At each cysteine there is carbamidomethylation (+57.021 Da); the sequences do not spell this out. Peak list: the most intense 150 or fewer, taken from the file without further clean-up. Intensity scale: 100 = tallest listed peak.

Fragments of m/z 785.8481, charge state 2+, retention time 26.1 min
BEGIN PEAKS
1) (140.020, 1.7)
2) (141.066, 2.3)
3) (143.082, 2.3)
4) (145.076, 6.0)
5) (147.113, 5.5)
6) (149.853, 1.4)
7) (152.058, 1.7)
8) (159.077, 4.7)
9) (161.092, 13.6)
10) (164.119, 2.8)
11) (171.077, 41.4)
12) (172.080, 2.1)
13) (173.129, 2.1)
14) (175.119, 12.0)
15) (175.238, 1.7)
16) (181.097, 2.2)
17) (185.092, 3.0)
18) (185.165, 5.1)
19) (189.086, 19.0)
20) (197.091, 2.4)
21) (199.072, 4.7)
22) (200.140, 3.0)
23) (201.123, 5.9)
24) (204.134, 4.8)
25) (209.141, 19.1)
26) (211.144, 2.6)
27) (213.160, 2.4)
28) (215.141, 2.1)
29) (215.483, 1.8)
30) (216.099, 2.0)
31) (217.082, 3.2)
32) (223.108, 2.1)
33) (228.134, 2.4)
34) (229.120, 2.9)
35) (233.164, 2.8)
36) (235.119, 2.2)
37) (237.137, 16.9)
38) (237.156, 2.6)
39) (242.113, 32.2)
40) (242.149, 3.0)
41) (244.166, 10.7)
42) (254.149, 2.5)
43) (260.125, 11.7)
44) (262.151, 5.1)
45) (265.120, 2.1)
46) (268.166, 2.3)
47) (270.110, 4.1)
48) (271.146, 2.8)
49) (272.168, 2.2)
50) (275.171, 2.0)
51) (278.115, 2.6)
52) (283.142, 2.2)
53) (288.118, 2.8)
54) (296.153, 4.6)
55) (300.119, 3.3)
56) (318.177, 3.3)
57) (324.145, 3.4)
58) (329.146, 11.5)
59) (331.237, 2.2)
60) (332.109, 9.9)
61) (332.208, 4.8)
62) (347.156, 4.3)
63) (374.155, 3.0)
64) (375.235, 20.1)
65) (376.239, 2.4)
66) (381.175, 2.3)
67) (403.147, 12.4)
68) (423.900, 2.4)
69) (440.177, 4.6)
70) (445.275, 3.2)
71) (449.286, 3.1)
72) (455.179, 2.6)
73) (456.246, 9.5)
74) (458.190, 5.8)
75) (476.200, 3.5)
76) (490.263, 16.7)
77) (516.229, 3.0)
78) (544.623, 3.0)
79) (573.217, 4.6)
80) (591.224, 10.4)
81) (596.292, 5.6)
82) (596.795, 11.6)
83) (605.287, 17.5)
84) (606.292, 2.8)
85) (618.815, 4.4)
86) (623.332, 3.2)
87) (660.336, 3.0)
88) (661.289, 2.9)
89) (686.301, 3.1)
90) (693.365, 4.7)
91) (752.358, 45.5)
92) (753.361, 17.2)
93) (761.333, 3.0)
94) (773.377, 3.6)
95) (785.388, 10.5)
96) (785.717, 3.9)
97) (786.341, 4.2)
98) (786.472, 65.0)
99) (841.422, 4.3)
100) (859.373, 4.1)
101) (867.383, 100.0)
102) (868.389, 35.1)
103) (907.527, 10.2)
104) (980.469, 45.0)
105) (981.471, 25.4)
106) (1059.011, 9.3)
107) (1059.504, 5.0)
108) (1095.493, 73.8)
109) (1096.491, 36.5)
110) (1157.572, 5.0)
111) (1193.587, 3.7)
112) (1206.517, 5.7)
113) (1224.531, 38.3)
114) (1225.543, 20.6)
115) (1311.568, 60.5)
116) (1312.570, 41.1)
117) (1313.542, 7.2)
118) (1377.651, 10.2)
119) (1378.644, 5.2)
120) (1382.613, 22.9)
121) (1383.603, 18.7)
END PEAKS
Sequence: TSASEDIDFDDLSR
Assignment confidence: very high, 99%
Monoisotopic mass: 1569.6795 Da
Mass error: +1.4 ppm
Protein: IST1 homolog (IST1, P53990)
Species: Homo sapiens
Stretches of unproven order: T1-S2
Peak annotations: 175.119 [y1], 262.151 [y2], 375.235 [y3], 490.263 [y4], 605.287 [y5], 752.358 [y6], 867.383 [y7], 980.469 [y8], 1095.493 [y9], 1224.531 [y10], 1311.568 [y11], 1382.613 [y12], 189.086 [b2], 260.125 [b3], 347.156 [b4], 476.200 [b5], 591.224 [b6], 1206.517 [y10-H2O], 171.077 [b2-H2O], 242.113 [b3-H2O], 329.146 [b4-H2O], 458.190 [b5-H2O], 573.217 [b6-H2O], 686.301 [b7-H2O], 161.092 [a2], 141.066 [int(SA-H2O)], 159.077 [int(SA)], 173.129 [int(LS-CO)], 199.072 [int(SE-H2O)], 201.123 [int(LS)], 217.082 [int(SE)], 229.120 [int(DI)], 270.110 [int(ASE-H2O)], 288.118 [int(ASE)], 332.109 [int(SED)], 403.147 [int(ASED)], 172.080 [b2-H2O M+1], 376.239 [y3 M+1], 606.292 [y5 M+1], 753.361 [y6 M+1], 868.389 [y7 M+1], 981.471 [y8 M+1], 1096.491 [y9 M+1], 1225.543 [y10 M+1], 1312.570 [y11 M+1]

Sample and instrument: The sample was prepared from Homo sapiens. Experimental condition: strain: HEK293T; material: virus-like particles; genotype: GAG-MYD88 bait. Ion dissociation was performed by HCD.